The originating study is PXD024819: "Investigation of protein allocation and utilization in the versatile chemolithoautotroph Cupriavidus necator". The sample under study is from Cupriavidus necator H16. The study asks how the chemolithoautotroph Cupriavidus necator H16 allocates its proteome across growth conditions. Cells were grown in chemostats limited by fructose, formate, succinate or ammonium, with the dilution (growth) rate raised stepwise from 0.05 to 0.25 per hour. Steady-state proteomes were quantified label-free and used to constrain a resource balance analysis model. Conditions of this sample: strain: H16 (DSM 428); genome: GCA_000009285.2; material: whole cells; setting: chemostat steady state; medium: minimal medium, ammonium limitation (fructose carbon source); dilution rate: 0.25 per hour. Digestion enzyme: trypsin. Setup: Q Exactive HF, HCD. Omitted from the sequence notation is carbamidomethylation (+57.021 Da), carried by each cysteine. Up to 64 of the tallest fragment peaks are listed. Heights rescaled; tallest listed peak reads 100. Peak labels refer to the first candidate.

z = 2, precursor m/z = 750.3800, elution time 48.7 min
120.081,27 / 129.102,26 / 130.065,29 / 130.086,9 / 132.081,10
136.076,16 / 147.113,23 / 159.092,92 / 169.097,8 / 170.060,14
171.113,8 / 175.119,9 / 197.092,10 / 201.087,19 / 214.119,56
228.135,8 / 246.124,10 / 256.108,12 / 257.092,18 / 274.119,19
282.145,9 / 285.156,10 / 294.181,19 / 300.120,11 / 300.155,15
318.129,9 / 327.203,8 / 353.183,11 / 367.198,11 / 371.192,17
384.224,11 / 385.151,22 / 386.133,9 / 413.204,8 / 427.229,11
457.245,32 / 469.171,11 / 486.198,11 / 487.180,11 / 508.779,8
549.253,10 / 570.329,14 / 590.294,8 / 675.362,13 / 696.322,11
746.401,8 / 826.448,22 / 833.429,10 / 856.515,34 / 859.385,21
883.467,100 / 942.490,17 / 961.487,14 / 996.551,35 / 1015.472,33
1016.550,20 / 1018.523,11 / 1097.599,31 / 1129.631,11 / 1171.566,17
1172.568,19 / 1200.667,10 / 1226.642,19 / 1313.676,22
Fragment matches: 147.113 is y_1; 294.181 is y_2; 457.245 is y_3; 570.329 is y_4; 826.448 is y_7; 883.467 is y_8; 996.551 is y_9; 1097.599 is y_10; 1226.642 is y_11; 1313.676 is y_12; 274.119 is b_2; 129.102 is y_1-H2O; 130.086 is y_1-NH3; 256.108 is b_2-H2O; 385.151 is b_3-H2O; 486.198 is b_4-H2O; 246.124 is a_2; 171.113 is int LG; 228.135 is int LGG; 300.120 is int SET-H2O; 318.129 is int SET; 120.081 is imm F; 136.076 is imm Y; 159.092 is imm W
Proposed sequence: WSETLGGAQIYFK (0.99)
Modified residues: none; Calculated monoisotopic mass: 1498.7456 Da; Error: -0.1 ppm; Bonds covered: 10 of 12; Taxon: Cupriavidus necator; Residues the ladder does not order: G7-Q9
Likely interfering peptide: VNLGVGVYFTDEGK (2+), giving 214.119 is b_2; 327.203 is b_3; 384.224 is b_4; 549.253 is y_5; 696.322 is y_6; 859.385 is y_7; 1015.472 is y_9; 1171.566 is y_11